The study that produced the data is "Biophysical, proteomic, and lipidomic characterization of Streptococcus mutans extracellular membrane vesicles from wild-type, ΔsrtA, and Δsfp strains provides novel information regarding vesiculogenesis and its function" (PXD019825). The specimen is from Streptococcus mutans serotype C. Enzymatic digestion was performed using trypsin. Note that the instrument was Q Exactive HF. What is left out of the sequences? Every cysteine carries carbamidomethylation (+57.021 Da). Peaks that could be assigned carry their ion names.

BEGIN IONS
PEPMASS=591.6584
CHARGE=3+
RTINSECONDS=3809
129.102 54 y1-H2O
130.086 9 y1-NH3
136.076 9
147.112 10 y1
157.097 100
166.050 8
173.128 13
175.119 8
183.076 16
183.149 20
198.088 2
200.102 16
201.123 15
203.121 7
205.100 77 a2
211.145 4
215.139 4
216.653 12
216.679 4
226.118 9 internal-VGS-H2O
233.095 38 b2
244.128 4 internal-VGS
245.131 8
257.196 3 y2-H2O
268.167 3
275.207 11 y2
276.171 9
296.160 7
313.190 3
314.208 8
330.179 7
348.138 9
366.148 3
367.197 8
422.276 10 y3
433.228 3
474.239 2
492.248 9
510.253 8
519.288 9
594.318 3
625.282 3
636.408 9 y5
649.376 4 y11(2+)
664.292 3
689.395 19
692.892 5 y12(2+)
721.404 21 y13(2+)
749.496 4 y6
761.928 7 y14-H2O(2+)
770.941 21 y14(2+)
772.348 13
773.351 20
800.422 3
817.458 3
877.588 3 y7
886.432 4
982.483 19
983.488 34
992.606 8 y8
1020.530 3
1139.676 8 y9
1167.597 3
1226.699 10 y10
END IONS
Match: TMVGSASFDKITLFKK
Estimated confidence: confident, 99%
Modified residues: none
Formula: C81H133N19O23S
Monoisotopic mass: 1771.9542 Da
Source protein: Phosphoenolpyruvate carboxylase (ppc, Q8DV10)
Location: 32-47
Residues whose order the peaks leave open: T1-M2, T12-L13